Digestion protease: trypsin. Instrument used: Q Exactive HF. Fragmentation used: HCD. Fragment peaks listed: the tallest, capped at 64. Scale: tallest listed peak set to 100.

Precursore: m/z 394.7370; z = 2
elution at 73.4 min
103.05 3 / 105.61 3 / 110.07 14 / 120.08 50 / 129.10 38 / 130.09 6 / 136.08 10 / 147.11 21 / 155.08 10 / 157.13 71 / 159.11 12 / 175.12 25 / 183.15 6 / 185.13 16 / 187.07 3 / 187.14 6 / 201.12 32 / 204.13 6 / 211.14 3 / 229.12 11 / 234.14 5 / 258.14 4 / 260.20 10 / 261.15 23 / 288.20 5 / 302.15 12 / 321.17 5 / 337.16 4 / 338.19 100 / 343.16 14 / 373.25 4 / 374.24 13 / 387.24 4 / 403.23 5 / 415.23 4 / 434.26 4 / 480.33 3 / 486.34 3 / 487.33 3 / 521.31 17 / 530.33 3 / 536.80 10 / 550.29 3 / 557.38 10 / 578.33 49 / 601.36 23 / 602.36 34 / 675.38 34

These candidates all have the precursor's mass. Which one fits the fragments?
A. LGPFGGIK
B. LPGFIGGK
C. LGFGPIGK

Answer: B

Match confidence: almost certain, 99%
Peak annotations: 338.19 y(7)++, 120.08 imm F, 578.33 y(6), 129.10 y(1)-H2O, 675.38 y(7), 261.15 y(3), 147.11 y(1), 521.31 y(5), 374.24 y(4), 302.15 internal-PGF, 155.08 internal-PG, 130.09 y(1)-NH3, 204.13 y(2), 183.15 a(2), 415.23 b(4), 387.24 a(4), 211.14 b(2)